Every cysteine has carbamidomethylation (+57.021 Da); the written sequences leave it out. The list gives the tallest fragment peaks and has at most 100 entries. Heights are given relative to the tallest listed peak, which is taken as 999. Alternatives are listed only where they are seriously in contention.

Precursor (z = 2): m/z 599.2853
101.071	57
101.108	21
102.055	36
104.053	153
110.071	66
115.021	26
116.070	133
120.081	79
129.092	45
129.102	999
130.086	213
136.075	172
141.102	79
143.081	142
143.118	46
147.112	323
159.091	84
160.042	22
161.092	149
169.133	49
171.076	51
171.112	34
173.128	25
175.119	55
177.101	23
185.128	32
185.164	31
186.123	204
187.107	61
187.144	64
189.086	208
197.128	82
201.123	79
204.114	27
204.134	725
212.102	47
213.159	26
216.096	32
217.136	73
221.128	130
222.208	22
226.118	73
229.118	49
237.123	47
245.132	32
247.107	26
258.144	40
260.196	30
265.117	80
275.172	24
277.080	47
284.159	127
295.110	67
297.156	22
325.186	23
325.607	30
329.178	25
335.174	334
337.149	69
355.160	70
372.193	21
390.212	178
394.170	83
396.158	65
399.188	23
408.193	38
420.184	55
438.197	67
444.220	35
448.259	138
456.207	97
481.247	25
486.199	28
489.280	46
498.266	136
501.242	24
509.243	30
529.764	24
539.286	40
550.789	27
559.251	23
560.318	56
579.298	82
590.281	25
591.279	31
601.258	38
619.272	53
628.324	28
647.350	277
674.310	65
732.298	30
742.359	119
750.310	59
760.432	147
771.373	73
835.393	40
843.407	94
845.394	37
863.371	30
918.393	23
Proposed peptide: [-17.0265]-QDKTYMIMGK - 0.99
PTMs: cyclisation to pyroglutamate on the N-terminus; Molecular formula: C52H84N12O16S2; Calculated mass: 1196.5570 Da; Matched intensity: 50%; Bonds covered: 7 of 9; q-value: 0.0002; Neutral mass: 1196.556 Da; Residues the ladder does not order: Q1-K3
Assignments: [(129.10, "y1-H2O"), (204.13, "y2"), (335.17, "y3"), (147.11, "y1"), (130.09, "y1-NH3"), (186.12, "y2-H2O"), (136.08, "immonium Y"), (104.05, "immonium M"), (448.26, "y4"), (742.36, "y6"), (456.21, "b4"), (843.41, "y7"), (579.30, "y5"), (355.16, "b3"), (337.15, "b3-H2O"), (438.20, "b4-H2O"), (396.16, "internal TYM"), (187.11, "y2-NH3"), (750.31, "b6"), (101.07, "immonium Q"), (619.27, "b5"), (601.26, "b5-H2O"), (408.19, "internal YMI"), (591.28, "a5"), (732.30, "b6-H2O"), (509.24, "internal TYMI"), (590.28, "prec-H2O 2+"), (101.11, "immonium K")]

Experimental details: Organism: Salmo salar. Recorded for this sample: material: blood serum. Enzyme used for proteolysis: trypsin. Instrument and fragmentation method: Q Exactive, HCD.